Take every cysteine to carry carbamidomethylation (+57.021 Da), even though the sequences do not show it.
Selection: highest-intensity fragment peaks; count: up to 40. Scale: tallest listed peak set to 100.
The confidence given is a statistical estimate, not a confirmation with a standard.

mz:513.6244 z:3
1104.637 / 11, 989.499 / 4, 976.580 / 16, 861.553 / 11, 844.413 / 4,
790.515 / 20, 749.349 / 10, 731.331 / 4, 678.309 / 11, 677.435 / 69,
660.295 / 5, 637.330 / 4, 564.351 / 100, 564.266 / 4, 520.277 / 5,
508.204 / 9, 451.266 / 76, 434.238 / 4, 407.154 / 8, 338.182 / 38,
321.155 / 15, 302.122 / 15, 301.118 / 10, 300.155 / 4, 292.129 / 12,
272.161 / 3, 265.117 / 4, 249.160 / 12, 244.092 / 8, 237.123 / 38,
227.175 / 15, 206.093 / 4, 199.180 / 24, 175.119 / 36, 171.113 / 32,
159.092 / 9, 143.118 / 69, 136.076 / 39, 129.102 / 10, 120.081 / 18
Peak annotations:
175.119	y1+ +R
338.182	y2+ +Y
451.266	y3+ +L
564.351	y4+ +L
677.435	y5+ +L
790.515	y6+ +L
861.553	y7+ +A
976.580	y8+ +D
1104.637	y9+ +Q
171.113	b2+ +AV
272.161	b3+ +T
678.309	b6+ +YQD
749.349	b7+ +A
321.155	y2-NH3+
434.238	y3-NH3+
660.295	b6-H2O+
731.331	b7-H2O+
844.413	b8-H2O+
143.118	a2+
199.180	internal-LL-CO
227.175	internal-LL
237.123	internal-TY-CO
244.092	internal-QD
265.117	internal-TY
292.129	internal-YQ
300.155	internal-DAL
407.154	internal-YQD
508.204	internal-TYQD
136.076	immonium Y
Top hit: AVTYQDALLLLYR (very high)
Theoretical neutral mass: 1537.8504 Da; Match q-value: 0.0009; Protein match: Bifunctional lysine-specific demethylase and histidyl-hydroxylase (NEMVEDRAFT_v1g216486, A7SRW4); Precursor neutral mass: 1537.851 Da; Peptide ends: one end was not made by the enzyme; Order not shown by the fragments: A1-V2

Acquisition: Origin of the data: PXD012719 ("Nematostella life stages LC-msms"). Origin (species): Nematostella vectensis. Peptides were produced with trypsin as the protease. Fragmentation was carried out by HCD, with Q Exactive as the instrument.